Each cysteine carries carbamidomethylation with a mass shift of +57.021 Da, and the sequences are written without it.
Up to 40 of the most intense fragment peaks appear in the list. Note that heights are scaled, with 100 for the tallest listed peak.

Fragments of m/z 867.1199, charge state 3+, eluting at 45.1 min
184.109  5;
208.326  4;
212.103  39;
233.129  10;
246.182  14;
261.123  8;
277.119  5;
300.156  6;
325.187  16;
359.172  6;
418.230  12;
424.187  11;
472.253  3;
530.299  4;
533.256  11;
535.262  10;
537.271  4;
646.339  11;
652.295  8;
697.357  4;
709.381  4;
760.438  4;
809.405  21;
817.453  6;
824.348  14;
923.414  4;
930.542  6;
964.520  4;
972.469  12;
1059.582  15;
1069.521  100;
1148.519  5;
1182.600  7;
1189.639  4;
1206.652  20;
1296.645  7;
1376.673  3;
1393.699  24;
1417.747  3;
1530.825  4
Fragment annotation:
| m/z | ion |
|---|---|
| 1069.52 | y9 |
| 212.10 | int PN |
| 1393.70 | y12 |
| 809.41 | y7 |
| 1206.65 | b10 |
| 325.19 | int PNL |
| 1059.58 | b9 |
| 246.18 | y2 |
| 972.47 | y8 |
| 418.23 | y4 |
| 646.34 | y6 |
| 533.26 | y5 |
| 424.19 | int PYY |
| 535.26 | y9(2+) |
| 233.13 | int PY-CO |
| 261.12 | int PY |
| 652.30 | int PYYID |
| 1296.65 | y11 |
| 1182.60 | y10 |
| 359.17 | int FPN |
| 930.54 | b8 |
| 300.16 | int ELG |
| 817.45 | b7 |
| 184.11 | int PN-CO |
| 277.12 | int FE |
| 1530.83 | b13 |
| 760.44 | b6 |
| 709.38 | b12(2+) |
| 697.36 | y12(2+) |
| 537.27 | int LPYY |
| 530.30 | b9(2+) |
| 472.25 | int FPNL |
| 1376.67 | y12-NH3 |
| 1417.75 | b12 |
Putative peptide: NKKFELGLEFPNLPYYIDGDVK, 99%
Modifications: none | Calculated mass: 2598.3370 Da | Precursor error: +0.3 ppm | Explained intensity: 92% | Cleavages seen: 14 of 21 | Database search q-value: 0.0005 | From protein: Glutathione S-transferase class-mu 26 kDa isozyme (P08515) | Residues: 43-64 | Species: Schistosoma japonicum

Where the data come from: The biological material was derived from Homo sapiens. Sample conditions: material: cell lysate GST pull-down; extract: GST affinity purification, tryptic peptides. enzyme=trypsin. Instrument: Q Exactive, HCD.